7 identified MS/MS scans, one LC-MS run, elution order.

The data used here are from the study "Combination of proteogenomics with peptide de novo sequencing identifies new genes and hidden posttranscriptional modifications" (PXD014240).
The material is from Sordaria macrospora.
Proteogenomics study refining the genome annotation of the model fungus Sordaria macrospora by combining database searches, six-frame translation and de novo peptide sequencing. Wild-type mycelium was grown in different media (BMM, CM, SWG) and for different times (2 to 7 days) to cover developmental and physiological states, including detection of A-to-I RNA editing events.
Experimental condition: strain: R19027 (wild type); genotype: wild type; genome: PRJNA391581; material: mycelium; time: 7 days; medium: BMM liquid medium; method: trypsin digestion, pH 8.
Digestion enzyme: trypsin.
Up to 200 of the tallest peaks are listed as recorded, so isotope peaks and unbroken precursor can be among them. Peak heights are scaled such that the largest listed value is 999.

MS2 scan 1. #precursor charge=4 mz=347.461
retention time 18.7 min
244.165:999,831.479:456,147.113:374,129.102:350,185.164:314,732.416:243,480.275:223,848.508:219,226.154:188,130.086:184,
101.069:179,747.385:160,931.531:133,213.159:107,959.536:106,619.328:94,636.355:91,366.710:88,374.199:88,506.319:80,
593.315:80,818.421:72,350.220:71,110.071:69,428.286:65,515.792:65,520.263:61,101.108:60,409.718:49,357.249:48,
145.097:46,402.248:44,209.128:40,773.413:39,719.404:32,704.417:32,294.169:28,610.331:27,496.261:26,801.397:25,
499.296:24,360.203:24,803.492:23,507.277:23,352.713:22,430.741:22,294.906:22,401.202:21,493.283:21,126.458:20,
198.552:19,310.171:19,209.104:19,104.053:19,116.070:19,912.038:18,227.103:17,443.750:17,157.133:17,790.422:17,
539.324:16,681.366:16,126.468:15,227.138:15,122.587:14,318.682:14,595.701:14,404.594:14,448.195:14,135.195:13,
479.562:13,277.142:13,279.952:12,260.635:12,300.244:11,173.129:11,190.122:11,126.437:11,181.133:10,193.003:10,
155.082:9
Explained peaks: immonium K (101.108); immonium H (110.071); y_2 2+ (122.587); y_1-H2O (129.102); y_1-NH3 (130.086); y_1 (147.113); a_2 (185.164); b_2 (213.159); y_2-H2O (226.154); int. PE (227.103); y_2-NH3 (227.138); y_2 (244.165); int. HR (294.169); b_3 (350.220); y_3 (357.249); b_6 2+ (366.710); y_4 (428.286); b_8 2+ (480.275); b_4 (506.319); b_9-NH3 2+ (507.277); b_9 2+ (515.792); int. HRPE (520.263); y_5-NH3 (539.324); a_6 (704.417); b_6 (732.416); a_7 (803.492); b_7 (831.479); b_8 (959.536)
Peptide matches:
1. VLHRPEVQALPK (prob. 99%)

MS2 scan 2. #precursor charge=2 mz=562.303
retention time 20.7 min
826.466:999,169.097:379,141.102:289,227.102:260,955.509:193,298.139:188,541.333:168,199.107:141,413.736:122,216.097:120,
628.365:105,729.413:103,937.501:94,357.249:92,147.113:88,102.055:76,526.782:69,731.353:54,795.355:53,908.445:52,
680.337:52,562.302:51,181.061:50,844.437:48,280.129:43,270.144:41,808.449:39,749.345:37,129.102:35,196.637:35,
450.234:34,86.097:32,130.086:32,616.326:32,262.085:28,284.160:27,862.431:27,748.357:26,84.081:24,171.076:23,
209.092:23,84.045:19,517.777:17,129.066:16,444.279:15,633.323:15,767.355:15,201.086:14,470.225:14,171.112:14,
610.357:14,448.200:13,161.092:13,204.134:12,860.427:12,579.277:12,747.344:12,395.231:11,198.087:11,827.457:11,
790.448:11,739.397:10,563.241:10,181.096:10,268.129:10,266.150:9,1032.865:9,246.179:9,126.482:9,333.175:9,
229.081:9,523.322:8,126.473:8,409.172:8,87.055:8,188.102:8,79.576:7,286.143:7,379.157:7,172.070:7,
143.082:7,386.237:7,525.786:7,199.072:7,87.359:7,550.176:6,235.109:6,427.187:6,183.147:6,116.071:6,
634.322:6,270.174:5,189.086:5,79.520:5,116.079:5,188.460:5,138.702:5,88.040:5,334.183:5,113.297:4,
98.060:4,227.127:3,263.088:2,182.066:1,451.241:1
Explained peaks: immonium E-H2O (84.045); immonium K-NH3 (84.081); immonium L/I (86.097); immonium E (102.055); y_1-H2O (129.102); y_1-NH3 (130.086); a_2 (141.102); y_1 (147.113); int. TS-CO (161.092); b_2 (169.097); int. TS-H2O (171.076); int. PT-CO (171.112); int. PT-H2O (181.096); int. TS (189.086); int. PT (199.107); int. PE-H2O (209.092); int. PE (227.102); a_3 (270.144); b_3-H2O (280.129); b_3 (298.139); y_3 (357.249); int. PSPI (395.231); y_8 2+ (413.736); y_4 (444.279); int. PTSPS (470.225); y_10-H2O 2+ (517.777); y_5-H2O (523.322); y_10 2+ (526.782); y_5 (541.333); precursor 2+ (562.302); y_6-H2O (610.357); y_6 (628.365); y_7 (729.413); b_8-H2O (749.345); b_8 (767.355); y_8-H2O (808.449); y_8 (826.466); y_9-H2O (937.501); y_9 (955.509)
Peptide matches:
1. APEPTSPSPIK (prob. 99%)

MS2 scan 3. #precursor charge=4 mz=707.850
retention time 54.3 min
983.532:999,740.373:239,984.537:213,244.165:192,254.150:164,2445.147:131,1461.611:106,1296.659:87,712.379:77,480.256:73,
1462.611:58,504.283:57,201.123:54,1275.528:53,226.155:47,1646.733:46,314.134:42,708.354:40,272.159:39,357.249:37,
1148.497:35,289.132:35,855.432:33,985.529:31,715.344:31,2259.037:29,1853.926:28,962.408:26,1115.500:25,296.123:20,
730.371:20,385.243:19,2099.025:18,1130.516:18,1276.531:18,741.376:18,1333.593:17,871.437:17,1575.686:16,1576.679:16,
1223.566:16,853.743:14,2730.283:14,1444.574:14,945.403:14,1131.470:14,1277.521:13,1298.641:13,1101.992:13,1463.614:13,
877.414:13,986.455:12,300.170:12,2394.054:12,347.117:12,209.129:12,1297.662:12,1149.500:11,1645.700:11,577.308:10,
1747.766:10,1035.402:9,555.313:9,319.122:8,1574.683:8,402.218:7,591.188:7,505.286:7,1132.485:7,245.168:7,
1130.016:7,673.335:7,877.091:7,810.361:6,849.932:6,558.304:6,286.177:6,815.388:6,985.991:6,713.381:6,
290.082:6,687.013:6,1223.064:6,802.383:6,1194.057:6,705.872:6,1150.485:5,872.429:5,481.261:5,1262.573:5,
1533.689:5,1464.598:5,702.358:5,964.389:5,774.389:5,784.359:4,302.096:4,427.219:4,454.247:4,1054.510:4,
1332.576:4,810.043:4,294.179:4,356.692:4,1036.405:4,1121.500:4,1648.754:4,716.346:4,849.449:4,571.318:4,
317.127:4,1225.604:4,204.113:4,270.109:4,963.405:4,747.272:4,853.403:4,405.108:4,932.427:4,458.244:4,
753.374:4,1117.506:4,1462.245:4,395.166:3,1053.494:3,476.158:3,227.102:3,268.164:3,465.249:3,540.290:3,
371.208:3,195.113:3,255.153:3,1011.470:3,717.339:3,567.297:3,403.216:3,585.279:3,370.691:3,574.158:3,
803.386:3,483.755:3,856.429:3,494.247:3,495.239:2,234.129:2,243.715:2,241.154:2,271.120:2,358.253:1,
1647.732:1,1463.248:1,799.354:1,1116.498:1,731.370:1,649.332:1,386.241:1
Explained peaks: b_2 (201.123); y_2-H2O (226.155); int. PE (227.102); y_2 (244.165); y_2 iso1 (245.168); b_3-H2O (254.150); b_3-H2O iso1 (255.153); int. TAI-H2O (268.164); b_3 (272.159); int. TAI (286.177); int. C(cam)K (289.132); int. C(cam)E (290.082); int. PTD-H2O (296.123); int. IW (300.170); int. EDG (302.096); int. PTD (314.134); int. GVC(cam) (317.127); int. WC(cam)-CO (319.122); int. WC(cam) (347.117); y_6-H2O 2+ (356.692); a_4 (357.249); a_4 iso1 (358.253); int. AIW (371.208); b_4 (385.243); int. C(cam)KL (402.218); int. C(cam)ED (405.108); int. LPTD (427.219); int. WC(cam)E (476.158); int. PRPE (480.256); int. PRPE iso1 (481.261); y_8-NH3 2+ (483.755); y_4 (504.283); y_4 iso1 (505.286); b_5 (571.318); int. PRPEP (577.308); int. WC(cam)ED (591.188); y_6-H2O (712.379); y_6-H2O iso1 (713.381); y_6 (730.371); y_6 iso1 (731.370); int. PRPEPY (740.373); int. PRPEPY iso1 (741.376); b_14 2+ (815.388); y_14 2+ (849.449); y_8 (983.532); y_8 iso1 (984.537); y_11 (1296.659); y_11 iso1 (1297.662); y_16 (1853.926); b_18 (2099.025)
Peptide matches:
1. VTAIWC(cam)EDGVC(cam)KLPTDPRPEPYPK (prob. 90%)

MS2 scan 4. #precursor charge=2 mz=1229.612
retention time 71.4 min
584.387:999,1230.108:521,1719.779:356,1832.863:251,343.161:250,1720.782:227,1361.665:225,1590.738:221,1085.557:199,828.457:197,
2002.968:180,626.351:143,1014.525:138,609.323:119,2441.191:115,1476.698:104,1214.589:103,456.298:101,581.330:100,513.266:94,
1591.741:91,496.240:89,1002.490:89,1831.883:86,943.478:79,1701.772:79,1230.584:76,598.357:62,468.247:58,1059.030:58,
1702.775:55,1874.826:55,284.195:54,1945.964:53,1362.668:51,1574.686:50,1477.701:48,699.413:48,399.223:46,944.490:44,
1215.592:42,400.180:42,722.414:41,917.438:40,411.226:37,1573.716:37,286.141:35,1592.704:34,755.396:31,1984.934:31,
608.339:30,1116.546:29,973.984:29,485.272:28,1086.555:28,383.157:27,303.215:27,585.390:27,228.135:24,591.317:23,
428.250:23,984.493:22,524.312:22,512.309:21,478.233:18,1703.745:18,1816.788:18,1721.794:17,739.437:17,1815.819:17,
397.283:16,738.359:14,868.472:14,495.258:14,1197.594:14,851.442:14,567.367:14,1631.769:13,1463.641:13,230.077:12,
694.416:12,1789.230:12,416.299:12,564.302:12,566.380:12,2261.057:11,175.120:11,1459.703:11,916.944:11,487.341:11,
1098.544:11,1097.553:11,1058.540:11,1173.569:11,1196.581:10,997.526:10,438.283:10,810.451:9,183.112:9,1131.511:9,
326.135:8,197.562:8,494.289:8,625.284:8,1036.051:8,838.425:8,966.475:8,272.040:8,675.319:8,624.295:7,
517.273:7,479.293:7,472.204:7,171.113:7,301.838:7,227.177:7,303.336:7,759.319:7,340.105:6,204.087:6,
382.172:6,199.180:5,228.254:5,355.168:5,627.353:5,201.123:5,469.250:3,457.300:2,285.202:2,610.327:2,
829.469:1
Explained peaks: int. LG (171.113); int. LI-CO (199.180); int. LI (227.177); b_2 (228.135); int. ND (230.077); int. LGL (284.195); y_2-H2O (285.202); int. DLG (286.141); y_2 (303.215); b_3-NH3 (326.135); b_3 (343.161); int. LGLI (397.283); int. DLGL (399.223); int. NDLG (400.180); y_3 (416.299); int. PALR (438.283); int. IEND (472.204); a_5 (485.272); y_4 (487.341); b_5-H2O (495.258); b_5-NH3 (496.240); b_5 (513.266); y_5-NH3 (567.367); y_5 (584.387); y_5 iso1 (585.390); a_6 (598.357); b_6-H2O (608.339); b_6-NH3 (609.323); b_6-NH3 iso1 (610.327); b_6 (626.351); b_6 iso1 (627.353); y_6 (699.413); b_7-NH3 (722.414); b_7 (739.437); y_7-H2O (810.451); y_7 (828.457); b_8-NH3 (851.442); b_8 (868.472); y_16 2+ (916.944); y_8 (943.478); y_9 (1014.525); y_19 2+ (1058.540); y_10 (1085.557); y_10 iso1 (1086.555); b_10 (1097.553); y_11-H2O (1196.581); y_11-H2O iso1 (1197.594); y_11 (1214.589); y_11 iso1 (1215.592); y_12 (1361.665); y_12 iso1 (1362.668); y_13 (1476.698); y_13 iso1 (1477.701); y_14-NH3 (1573.716); y_14 (1590.738); y_14 iso1 (1591.741); y_15-H2O (1701.772); y_15-H2O iso1 (1702.775); y_15 (1719.779); y_15 iso1 (1720.782); y_15 iso2 (1721.794); y_16-NH3 (1815.819); y_16 (1832.863); b_17 (1874.826); y_17 (1945.964); y_18-H2O (1984.934); y_18 (2002.968)
Peptide matches:
1. LNDLGLIENDFEAADEDPALRK (prob. 99%)

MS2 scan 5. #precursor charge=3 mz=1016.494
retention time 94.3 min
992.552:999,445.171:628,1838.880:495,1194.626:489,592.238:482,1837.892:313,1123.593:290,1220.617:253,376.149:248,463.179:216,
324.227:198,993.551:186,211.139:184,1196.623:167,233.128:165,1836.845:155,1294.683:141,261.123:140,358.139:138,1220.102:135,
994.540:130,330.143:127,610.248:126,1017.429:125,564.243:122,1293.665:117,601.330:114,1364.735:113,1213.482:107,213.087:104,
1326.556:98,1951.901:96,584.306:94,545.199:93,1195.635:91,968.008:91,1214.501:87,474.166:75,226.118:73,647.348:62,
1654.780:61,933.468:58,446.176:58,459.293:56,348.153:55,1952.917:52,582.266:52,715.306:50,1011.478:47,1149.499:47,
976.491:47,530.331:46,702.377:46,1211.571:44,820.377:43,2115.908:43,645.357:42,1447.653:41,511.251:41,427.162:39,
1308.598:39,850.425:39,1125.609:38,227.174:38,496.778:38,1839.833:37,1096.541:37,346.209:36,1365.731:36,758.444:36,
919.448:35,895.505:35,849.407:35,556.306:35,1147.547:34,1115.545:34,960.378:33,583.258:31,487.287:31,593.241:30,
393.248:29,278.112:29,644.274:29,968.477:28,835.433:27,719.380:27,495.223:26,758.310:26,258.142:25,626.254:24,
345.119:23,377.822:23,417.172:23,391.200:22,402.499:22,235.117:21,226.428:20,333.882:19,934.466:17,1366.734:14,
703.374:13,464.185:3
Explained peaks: b_2 (213.087); int. IL (227.174); int. PY-CO (233.128); int. PH (235.117); y_2-NH3 (258.142); int. PY (261.123); int. YN (278.112); int. PIL (324.227); y_3 (346.209); a_3 (348.153); b_3-H2O (358.139); b_3 (376.149); int. LYN (391.200); b_4-H2O (445.171); b_4-H2O iso1 (446.176); y_4 (459.293); b_4 (463.179); b_4 iso1 (464.185); int. PSC(cam)E (474.166); int. PYSF (495.223); y_9 2+ (496.778); y_5 (530.331); int. PSC(cam)EA (545.199); b_5-H2O (592.238); b_5-H2O iso1 (593.241); int. PILYN (601.330); b_5 (610.248); int. PSC(cam)EAV (644.274); y_6 (645.357); y_12 2+ (647.348); y_7 (758.444); b_7 (820.377); y_8 (895.505); y_17 2+ (919.448); b_8 (933.468); b_8 iso1 (934.466); y_18 2+ (976.491); y_9 (992.552); y_9 iso1 (993.551); b_9 (1096.541); y_10 (1123.593); y_11 (1194.626); y_11 iso1 (1195.635); y_13 (1364.735); y_13 iso1 (1365.731); y_13 iso2 (1366.734); b_16-NH3 (1836.845); y_17 (1837.892); y_17 iso1 (1838.880); y_18 (1951.901); y_18 iso1 (1952.917)
Peptide matches:
1. DPYSFPILYNPSC(cam)EAVAMPHLDALAQK (prob. 99%)

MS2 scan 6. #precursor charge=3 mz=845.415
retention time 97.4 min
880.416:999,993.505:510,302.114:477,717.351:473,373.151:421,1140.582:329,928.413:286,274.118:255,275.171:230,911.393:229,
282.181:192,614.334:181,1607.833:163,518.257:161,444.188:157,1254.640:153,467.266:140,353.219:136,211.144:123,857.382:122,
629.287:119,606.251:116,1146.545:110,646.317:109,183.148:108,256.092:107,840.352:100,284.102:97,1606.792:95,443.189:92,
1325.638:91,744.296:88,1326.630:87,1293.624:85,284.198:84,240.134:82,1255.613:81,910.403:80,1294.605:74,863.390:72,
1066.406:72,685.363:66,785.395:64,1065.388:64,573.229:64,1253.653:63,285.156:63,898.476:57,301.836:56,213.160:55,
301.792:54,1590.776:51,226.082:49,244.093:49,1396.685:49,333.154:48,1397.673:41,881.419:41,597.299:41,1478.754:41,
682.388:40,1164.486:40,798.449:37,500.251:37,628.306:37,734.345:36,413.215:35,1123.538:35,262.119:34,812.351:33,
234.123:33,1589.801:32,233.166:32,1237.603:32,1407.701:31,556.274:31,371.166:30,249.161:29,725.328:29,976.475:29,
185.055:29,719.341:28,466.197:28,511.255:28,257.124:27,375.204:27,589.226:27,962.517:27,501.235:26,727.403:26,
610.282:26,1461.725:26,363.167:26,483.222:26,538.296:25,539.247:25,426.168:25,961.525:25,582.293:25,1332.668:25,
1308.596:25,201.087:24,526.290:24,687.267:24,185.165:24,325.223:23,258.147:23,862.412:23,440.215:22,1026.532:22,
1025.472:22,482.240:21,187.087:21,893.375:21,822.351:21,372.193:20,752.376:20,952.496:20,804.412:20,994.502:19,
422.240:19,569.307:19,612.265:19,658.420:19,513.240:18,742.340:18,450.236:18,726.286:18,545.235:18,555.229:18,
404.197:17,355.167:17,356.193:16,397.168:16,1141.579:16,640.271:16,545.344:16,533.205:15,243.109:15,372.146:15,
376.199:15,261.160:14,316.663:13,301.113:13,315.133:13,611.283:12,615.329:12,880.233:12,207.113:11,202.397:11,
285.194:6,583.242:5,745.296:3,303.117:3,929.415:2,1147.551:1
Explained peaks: int. PL-CO (183.148); int. AE (201.087); int. PL (211.144); int. EN-H2O (226.082); int. FI-CO (233.166); int. NF-CO (234.123); int. QN (243.109); int. EN (244.093); int. AAN (257.124); y_2-NH3 (258.147); int. FI (261.160); int. NF (262.119); a_2 (274.118); y_2 (275.171); int. LAP (282.181); b_2-H2O (284.102); int. NGL (285.156); int. ENG (301.113); b_2 (302.114); b_2 iso1 (303.117); int. AEN (315.133); int. ANF (333.154); int. APLA (353.219); int. NGLA (356.193); int. YAQ (363.167); b_3 (373.151); int. NFI (375.204); int. AQNE (443.189); b_4 (444.188); y_4-H2O (500.251); y_4-NH3 (501.235); y_4 (518.257); a_5 (545.235); b_5-H2O (555.229); b_5 (573.229); int. PLAANF (614.334); y_5-H2O (628.306); y_5-NH3 (629.287); y_5 (646.317); b_6 (687.267); y_6 (717.351); b_7-H2O (726.286); b_7 (744.296); b_7 iso1 (745.296); b_8-NH3 (840.352); b_8 (857.382); y_7-H2O (862.412); y_7-NH3 (863.390); y_7 (880.416); y_7 iso1 (881.419); b_9-H2O (910.403); b_9-NH3 (911.393); b_9 (928.413); b_9 iso1 (929.415); y_8-NH3 (976.475); y_8 (993.505); y_8 iso1 (994.502); b_10 (1025.472); y_9-NH3 (1123.538); y_9 (1140.582); y_9 iso1 (1141.579); y_10-NH3 (1237.603); y_11 (1325.638); y_11 iso1 (1326.630); y_12 (1396.685); y_14-NH3 (1589.801)
Peptide matches:
1. DWAAENGLAPLAANFIYAQNEKQ (prob. 99%)

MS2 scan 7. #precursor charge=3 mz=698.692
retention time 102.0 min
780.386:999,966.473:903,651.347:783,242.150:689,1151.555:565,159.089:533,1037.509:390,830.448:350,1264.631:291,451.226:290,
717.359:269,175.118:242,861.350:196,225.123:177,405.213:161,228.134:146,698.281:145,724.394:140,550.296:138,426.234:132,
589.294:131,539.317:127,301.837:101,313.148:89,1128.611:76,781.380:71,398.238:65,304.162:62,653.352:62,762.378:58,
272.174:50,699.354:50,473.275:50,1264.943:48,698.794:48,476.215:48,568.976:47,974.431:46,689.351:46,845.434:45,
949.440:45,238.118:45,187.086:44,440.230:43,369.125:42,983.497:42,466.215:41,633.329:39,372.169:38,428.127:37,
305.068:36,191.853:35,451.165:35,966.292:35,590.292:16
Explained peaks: immonium W (159.089); y_1 (175.118); b_2-NH3 (225.123); int. LN (228.134); b_2 (242.150); y_2 (304.162); int. PSAG (313.148); int. NAW (372.169); int. GILN (398.238); b_3 (405.213); int. PSAGI (426.234); y_3 (451.226); int. QYPS (476.215); int. PSAGIL (539.317); y_4 (550.296); b_5 (589.294); b_5 iso1 (590.292); y_5-H2O (633.329); y_5 (651.347); y_11 2+ (689.351); b_7 (717.359); y_6-H2O (762.378); y_6 (780.386); b_8 (830.448); y_15 2+ (845.434); y_7-NH3 (949.440); y_7 (966.473); y_8 (1037.509); b_11 (1128.611); y_9 (1151.555); y_10 (1264.631)
Peptide matches:
1. LQYPSAGILNAWETVFER (prob. 99%)